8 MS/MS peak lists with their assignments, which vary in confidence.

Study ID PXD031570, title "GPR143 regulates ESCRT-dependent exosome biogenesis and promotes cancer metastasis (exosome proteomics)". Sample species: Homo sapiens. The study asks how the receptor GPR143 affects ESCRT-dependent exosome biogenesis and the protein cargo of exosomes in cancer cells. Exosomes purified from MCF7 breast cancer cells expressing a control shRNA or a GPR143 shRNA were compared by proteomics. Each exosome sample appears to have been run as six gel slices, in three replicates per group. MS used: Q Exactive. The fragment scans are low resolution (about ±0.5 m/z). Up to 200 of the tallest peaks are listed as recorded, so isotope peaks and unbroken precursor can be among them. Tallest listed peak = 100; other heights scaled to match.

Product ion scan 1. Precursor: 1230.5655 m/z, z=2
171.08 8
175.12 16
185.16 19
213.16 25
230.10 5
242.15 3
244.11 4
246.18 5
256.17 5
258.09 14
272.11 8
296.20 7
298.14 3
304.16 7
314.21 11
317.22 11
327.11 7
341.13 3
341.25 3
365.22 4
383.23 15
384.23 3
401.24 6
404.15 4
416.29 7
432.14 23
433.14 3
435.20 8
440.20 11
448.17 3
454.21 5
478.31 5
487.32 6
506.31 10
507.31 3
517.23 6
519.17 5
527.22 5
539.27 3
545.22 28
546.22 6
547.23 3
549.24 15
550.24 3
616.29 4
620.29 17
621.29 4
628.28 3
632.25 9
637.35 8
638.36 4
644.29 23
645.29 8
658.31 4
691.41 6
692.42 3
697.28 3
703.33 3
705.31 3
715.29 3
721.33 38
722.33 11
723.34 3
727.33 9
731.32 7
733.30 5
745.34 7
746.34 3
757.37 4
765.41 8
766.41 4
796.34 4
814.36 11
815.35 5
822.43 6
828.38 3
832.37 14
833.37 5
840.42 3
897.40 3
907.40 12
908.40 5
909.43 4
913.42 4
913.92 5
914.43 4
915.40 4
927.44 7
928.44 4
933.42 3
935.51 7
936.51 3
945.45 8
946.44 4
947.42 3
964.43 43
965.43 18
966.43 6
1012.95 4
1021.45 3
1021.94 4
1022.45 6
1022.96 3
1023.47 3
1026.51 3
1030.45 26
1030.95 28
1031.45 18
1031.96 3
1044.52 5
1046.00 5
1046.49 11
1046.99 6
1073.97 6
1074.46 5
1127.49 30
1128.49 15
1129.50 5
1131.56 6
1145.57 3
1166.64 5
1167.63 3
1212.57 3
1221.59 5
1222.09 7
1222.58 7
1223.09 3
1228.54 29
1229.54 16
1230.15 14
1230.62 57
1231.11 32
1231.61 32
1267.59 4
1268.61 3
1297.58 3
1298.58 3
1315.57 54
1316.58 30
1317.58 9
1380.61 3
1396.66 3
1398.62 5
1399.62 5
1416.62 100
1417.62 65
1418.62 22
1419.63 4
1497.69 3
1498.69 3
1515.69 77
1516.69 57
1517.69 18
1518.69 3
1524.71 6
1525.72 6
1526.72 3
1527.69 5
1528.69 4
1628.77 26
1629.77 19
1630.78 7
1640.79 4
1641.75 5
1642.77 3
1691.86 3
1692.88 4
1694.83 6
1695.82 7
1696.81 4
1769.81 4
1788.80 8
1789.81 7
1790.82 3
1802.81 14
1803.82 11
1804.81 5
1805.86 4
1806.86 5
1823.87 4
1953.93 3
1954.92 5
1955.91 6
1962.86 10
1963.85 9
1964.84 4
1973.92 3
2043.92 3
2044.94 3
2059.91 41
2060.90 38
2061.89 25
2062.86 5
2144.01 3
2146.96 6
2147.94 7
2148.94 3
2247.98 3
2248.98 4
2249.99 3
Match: not identified

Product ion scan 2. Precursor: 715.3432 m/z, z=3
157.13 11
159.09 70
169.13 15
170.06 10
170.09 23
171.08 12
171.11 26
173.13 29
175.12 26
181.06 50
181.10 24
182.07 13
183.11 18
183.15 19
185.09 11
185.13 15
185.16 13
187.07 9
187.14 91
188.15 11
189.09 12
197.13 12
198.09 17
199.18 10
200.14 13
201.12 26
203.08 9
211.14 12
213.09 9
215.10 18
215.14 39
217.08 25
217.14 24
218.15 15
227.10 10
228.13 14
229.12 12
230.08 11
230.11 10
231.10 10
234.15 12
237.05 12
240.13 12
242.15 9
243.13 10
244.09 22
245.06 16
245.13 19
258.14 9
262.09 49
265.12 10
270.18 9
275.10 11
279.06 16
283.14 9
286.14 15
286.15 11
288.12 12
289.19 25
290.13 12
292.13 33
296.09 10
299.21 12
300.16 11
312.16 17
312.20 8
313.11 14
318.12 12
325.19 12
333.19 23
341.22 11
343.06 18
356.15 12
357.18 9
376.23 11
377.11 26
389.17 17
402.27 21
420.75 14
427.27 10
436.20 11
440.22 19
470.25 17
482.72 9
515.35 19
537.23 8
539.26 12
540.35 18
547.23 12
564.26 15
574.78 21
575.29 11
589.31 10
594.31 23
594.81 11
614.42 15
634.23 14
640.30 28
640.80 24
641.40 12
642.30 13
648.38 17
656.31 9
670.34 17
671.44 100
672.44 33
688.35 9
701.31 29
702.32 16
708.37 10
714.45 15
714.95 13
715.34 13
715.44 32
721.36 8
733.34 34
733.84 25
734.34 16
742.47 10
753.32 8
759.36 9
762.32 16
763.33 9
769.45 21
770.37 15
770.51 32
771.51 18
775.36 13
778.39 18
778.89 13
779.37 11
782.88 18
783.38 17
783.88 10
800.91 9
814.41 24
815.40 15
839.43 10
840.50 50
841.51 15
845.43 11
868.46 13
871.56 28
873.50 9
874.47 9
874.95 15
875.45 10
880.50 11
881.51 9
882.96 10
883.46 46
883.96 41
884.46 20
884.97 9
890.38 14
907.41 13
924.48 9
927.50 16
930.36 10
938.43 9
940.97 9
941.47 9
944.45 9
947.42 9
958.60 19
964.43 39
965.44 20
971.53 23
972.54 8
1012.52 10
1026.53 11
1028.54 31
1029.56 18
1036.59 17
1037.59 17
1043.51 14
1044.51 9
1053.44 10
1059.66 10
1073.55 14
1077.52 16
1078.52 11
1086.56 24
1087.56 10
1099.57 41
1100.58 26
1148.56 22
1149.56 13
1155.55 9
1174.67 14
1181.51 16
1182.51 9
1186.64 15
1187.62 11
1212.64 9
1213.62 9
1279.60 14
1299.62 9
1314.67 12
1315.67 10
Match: ITQRDTSRASS[Phospho]TQQEISR, tentative / ITQRDTSRASST[Phospho]QQEISR, doubtful / ITQRDTSRAS[Phospho]STQQEISR, doubtful / ITQRDTSRASSTQQEIS[Phospho]R, doubtful
Too few site-determining ions to place the modification firmly.
From protein: TRIO and F-actin-binding protein (TRIOBP, Q9H2D6)
Peak assignments for the leading candidate:
175.12 → y1
187.14 → a2
215.14 → b2
262.09 → y2
958.60 → b8
1028.54 → y8
1186.64 → y10
1187.62 → y10 isotope

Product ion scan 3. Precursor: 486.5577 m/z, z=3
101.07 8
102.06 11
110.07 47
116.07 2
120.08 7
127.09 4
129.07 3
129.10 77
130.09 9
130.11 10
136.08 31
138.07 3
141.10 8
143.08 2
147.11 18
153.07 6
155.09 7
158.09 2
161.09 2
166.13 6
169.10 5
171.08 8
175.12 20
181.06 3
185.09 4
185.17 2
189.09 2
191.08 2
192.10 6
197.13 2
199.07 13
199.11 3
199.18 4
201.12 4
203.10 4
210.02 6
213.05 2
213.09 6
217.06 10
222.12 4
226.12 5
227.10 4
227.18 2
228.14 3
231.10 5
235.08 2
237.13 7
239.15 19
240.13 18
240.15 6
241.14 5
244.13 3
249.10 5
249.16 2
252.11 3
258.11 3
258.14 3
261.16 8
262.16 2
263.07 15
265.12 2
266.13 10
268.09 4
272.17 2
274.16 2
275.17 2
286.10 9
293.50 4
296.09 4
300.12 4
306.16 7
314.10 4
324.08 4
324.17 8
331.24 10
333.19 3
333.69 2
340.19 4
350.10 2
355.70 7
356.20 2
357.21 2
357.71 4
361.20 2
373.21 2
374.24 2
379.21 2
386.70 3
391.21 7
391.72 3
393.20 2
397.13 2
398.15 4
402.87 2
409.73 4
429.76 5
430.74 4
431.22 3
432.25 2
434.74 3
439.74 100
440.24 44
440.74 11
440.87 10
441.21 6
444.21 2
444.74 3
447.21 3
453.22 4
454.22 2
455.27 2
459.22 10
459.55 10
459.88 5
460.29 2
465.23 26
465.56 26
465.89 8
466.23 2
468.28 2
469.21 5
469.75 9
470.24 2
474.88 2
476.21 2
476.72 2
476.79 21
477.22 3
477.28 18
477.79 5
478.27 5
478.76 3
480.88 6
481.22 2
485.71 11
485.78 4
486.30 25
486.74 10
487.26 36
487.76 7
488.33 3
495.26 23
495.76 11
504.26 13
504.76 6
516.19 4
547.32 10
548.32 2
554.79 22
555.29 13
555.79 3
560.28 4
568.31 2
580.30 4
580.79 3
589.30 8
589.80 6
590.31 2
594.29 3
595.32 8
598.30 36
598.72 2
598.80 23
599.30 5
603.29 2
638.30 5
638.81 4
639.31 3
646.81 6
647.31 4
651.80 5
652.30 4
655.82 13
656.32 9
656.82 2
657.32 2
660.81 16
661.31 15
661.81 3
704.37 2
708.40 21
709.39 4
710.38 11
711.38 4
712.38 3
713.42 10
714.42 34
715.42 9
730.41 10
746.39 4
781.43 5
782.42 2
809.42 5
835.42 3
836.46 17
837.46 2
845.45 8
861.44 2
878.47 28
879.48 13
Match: [Acetyl]-VKVDNISES[Phospho]TDK isolated at M+1, doubtful / [Acetyl]-VKVDNISEST[Phospho]DK isolated at M+1, doubtful / [Acetyl]-VKVDNIS[Phospho]ESTDK isolated at M+1, doubtful
Too few site-determining ions to place the modification firmly.
Peak assignments for the leading candidate:
129.10 → y1-H2O
136.08 → b2^2+
147.11 → y1
495.76 → y9-H3PO4^2+
598.30 → b5 or b10^2+
655.82 → b11^2+

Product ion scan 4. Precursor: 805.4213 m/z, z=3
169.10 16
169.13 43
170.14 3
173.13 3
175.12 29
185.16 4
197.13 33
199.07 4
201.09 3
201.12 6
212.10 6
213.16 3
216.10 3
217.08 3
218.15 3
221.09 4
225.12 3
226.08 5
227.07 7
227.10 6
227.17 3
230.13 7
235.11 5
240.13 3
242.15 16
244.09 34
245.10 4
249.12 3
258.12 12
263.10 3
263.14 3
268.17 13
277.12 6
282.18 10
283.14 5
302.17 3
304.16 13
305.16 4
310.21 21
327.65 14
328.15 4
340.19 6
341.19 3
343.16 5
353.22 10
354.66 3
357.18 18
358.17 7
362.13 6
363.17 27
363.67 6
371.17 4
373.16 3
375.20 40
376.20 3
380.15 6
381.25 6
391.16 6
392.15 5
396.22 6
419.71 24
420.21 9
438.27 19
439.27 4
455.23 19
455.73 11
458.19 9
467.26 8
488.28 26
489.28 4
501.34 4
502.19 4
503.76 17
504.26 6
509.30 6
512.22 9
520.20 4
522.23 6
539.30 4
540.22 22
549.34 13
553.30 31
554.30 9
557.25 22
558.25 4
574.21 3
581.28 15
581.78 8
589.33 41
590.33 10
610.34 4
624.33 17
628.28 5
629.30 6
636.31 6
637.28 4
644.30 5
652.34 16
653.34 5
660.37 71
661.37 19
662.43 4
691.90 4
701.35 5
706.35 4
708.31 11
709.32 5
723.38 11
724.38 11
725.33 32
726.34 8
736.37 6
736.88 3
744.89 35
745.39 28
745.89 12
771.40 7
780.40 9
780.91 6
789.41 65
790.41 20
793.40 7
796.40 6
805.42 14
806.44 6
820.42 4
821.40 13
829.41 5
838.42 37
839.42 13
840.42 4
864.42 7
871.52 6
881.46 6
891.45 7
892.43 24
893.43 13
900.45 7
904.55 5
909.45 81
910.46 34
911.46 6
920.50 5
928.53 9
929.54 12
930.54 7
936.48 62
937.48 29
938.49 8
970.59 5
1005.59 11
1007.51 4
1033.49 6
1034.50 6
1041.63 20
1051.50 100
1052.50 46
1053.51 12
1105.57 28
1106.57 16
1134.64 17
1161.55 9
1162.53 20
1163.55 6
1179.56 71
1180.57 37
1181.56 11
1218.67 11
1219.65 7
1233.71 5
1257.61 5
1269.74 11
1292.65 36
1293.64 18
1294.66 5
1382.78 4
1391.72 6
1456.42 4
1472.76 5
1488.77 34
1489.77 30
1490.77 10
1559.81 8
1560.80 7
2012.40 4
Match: [Acetyl]-TS[Phospho]ELATLSQPPRSATPPARLAK, leaning / [Acetyl]-T[Phospho]SELATLSQPPRSATPPARLAK, doubtful
Too few site-determining ions to place the modification firmly.
From protein: Adenomatous polyposis coli protein 2 (APC2, O95996)
Peak assignments for the leading candidate:
218.15 → y2
244.09 → y4^2+
455.23 → b4-H3PO4
553.30 → b4
554.30 → b4 isotope
624.33 → b5 or b11^2+
725.33 → b6
726.34 → b6 isotope
745.39 → y14^2+
789.41 → y15^2+
820.42 → b7-H2O
838.42 → b7
839.42 → b7 isotope
1134.64 → b21^2+

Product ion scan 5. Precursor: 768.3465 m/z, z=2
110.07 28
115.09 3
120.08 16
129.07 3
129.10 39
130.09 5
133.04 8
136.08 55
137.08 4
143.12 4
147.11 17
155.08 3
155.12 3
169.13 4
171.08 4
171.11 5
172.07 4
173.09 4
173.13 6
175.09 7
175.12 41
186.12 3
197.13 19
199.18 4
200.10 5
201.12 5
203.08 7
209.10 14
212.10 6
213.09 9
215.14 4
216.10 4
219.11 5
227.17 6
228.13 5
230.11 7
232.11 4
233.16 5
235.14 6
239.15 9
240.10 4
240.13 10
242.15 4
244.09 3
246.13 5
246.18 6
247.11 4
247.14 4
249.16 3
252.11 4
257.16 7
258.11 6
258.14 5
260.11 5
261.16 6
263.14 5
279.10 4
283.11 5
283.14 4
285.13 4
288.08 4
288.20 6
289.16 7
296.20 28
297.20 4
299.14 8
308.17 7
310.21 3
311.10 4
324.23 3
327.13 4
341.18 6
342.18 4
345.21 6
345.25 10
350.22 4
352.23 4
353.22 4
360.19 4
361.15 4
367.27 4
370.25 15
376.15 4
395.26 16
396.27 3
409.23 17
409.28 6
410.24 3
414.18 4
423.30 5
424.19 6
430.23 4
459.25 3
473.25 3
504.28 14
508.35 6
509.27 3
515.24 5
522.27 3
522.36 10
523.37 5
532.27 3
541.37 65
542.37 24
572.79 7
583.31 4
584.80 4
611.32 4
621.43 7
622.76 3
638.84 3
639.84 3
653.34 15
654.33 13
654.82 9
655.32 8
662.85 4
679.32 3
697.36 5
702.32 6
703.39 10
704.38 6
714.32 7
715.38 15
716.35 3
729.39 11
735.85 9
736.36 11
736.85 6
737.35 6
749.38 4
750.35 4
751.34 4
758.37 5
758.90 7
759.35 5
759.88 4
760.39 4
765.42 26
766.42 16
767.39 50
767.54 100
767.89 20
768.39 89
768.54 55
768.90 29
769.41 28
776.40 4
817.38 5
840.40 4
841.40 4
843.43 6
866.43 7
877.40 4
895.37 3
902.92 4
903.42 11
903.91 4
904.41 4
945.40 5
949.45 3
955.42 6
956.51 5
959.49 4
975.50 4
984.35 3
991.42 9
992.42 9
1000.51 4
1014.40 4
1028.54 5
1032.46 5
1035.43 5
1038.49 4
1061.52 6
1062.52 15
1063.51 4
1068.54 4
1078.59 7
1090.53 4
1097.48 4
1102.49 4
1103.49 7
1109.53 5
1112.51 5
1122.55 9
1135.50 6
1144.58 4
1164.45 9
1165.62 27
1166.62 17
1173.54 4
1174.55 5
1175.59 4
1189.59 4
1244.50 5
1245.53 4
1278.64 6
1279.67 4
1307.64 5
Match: no confident match

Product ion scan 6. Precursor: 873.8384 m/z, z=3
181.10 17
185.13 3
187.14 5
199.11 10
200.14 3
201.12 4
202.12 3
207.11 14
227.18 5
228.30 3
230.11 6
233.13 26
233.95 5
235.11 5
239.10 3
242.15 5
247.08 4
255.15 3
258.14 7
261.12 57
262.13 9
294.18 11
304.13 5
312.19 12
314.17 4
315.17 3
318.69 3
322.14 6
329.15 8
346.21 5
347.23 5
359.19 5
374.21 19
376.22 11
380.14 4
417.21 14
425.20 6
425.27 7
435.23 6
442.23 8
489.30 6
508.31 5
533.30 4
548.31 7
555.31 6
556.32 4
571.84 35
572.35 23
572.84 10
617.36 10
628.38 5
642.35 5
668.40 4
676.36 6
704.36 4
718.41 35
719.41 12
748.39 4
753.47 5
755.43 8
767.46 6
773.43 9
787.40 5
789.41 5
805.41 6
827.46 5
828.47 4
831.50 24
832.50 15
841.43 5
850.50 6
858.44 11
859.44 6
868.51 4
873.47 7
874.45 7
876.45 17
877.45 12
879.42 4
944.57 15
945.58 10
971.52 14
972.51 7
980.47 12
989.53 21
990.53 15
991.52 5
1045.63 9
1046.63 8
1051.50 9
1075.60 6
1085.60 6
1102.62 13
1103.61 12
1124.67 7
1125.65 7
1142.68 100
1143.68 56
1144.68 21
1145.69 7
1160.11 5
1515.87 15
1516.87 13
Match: not identified

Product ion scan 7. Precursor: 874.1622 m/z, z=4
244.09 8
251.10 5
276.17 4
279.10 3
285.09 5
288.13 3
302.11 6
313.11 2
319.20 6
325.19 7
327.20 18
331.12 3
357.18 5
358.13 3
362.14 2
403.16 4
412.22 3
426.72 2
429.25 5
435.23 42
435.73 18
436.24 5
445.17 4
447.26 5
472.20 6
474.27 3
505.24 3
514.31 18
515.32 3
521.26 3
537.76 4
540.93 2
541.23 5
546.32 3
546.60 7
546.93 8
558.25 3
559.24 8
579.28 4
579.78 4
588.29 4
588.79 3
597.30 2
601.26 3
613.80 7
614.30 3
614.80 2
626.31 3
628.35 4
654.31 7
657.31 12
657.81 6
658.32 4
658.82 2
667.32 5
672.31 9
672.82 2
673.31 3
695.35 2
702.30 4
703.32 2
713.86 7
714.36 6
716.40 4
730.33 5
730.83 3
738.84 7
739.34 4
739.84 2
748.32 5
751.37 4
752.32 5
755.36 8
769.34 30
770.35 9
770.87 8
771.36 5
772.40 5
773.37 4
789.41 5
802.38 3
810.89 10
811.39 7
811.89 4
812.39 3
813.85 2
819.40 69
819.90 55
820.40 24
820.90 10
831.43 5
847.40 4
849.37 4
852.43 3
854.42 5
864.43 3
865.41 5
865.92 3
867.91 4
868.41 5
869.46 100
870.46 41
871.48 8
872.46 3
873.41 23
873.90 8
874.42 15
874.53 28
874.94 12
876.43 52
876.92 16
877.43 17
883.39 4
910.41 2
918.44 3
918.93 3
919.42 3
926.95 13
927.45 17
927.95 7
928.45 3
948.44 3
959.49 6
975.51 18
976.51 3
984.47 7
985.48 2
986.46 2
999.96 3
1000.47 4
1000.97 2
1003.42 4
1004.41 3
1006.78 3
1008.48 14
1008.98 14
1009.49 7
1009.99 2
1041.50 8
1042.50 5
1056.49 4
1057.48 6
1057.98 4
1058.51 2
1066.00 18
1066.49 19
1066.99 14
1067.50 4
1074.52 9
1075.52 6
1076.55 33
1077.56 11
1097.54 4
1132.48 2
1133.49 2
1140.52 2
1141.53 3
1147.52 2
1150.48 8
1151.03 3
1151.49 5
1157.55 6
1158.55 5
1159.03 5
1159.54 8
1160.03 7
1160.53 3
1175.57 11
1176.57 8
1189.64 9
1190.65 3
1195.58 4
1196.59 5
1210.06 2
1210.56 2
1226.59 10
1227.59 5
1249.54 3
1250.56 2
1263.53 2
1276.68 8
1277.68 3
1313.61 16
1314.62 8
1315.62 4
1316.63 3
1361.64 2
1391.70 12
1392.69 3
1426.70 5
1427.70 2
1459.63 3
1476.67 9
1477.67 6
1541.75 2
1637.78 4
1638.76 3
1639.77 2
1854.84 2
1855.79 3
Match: no reliable match

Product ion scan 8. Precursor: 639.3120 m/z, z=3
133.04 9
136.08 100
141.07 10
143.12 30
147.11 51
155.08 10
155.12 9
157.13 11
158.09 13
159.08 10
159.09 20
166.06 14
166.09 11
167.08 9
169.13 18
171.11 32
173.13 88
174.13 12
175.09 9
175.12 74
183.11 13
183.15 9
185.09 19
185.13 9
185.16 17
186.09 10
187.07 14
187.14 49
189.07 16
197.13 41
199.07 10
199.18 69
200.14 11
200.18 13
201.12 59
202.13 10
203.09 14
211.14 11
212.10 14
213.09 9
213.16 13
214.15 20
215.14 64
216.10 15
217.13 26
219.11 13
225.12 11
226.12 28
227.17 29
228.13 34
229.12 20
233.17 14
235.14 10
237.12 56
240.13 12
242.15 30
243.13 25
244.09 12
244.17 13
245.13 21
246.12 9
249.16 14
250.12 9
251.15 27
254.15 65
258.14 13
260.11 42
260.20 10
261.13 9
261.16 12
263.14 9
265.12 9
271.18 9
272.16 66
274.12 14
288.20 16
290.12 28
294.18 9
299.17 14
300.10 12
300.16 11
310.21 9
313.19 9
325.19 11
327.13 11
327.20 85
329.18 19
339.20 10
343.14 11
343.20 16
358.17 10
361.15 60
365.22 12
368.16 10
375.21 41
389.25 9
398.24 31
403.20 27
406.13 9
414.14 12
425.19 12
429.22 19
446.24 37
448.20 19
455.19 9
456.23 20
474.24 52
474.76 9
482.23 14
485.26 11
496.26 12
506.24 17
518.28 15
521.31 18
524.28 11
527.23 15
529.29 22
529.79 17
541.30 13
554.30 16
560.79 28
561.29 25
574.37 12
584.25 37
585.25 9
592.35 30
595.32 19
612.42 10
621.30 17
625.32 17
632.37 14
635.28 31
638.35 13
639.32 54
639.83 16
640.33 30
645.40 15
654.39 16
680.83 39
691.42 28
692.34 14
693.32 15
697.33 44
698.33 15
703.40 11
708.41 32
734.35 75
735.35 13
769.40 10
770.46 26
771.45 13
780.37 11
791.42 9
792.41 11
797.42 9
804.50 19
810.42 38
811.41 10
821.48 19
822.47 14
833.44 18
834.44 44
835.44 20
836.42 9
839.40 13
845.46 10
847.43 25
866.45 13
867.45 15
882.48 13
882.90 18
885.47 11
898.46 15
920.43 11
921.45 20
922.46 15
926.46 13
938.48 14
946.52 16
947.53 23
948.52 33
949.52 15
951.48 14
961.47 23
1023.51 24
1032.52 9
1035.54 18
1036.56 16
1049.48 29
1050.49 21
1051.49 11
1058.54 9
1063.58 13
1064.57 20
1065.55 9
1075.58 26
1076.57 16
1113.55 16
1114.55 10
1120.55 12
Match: [Acetyl]-RAAT[Phospho]LVFSS[Phospho]HAVVSLR, tentative / [Acetyl]-RAAT[Phospho]LVFS[Phospho]SHAVVSLR, doubtful
Too few site-determining ions to place the modification firmly.
Peak assignments for the leading candidate:
171.11 → a1 or b3^2+
175.12 → y1
199.18 → b1
242.15 → a2
288.20 → y2
375.21 → y3
474.24 → y4
474.76 → y8^2+
518.28 → y9^2+
635.28 → b5
734.35 → b6
735.35 → b6 isotope
810.42 → y15-H3PO4^2+
948.52 → y8
949.52 → y8 isotope
1035.54 → y9